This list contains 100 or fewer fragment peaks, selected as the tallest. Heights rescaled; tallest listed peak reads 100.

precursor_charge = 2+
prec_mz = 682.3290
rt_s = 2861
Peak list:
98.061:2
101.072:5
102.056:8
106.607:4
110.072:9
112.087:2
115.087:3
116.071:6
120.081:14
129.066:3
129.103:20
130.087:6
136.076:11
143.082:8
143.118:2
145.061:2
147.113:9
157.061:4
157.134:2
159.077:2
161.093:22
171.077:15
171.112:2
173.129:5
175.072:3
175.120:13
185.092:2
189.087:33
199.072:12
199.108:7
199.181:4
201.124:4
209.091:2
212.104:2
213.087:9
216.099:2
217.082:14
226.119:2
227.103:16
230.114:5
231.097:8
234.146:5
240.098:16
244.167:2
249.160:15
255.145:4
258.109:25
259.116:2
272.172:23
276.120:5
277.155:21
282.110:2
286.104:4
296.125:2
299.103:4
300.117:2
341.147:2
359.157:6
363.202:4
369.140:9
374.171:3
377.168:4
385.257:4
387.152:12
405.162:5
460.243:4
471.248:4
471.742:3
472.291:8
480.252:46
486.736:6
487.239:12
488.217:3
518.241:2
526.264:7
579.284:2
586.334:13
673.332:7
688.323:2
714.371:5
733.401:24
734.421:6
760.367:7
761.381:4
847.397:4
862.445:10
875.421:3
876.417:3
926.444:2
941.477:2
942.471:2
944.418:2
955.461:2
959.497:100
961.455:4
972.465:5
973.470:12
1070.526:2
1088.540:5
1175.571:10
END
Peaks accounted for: {"959.497": "y8", "480.252": "y8^2", "189.087": "b2", "258.109": "b3-H2O", "733.401": "y6", "272.172": "y2", "161.093": "a2", "227.103": "internal EP", "171.077": "b2-H2O", "217.082": "internal SE", "120.081": "F immonium", "586.334": "y5", "175.120": "y1", "387.152": "b4-H2O", "199.072": "internal SE-H2O", "862.445": "y7", "1175.571": "y10", "472.291": "y4", "102.056": "E immonium", "199.108": "internal EP-CO", "173.129": "internal SL-CO", "1088.540": "y9", "276.120": "b3", "405.162": "b4", "385.257": "y3", "157.061": "internal SS-H2O", "201.124": "internal SL", "377.168": "a4", "255.145": "y2-NH3", "471.248": "y8-H2O^2", "471.742": "y8-NH3^2", "488.217": "internal PEFN", "374.171": "internal PEF", "175.072": "internal SS", "942.471": "y8-NH3", "579.284": "y10-H2O^2", "209.091": "internal EP-H2O", "1070.526": "y9-H2O", "112.087": "R-NH3 immonium"}
Proposed peptide: TSSEPEFNSLPR 0.99
PTMs: none
Chemical formula: C58H90N16O22
Intensity explained: 60%
Bond coverage: 10 of 11
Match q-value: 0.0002
Species: Homo sapiens
Observed mass: 1362.643 Da
Stretches of unproven order: T1-S2

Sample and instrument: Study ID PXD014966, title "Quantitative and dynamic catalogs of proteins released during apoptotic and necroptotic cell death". The sample derives from Homo sapiens. Enzyme used for proteolysis: trypsin. Frag. method: HCD.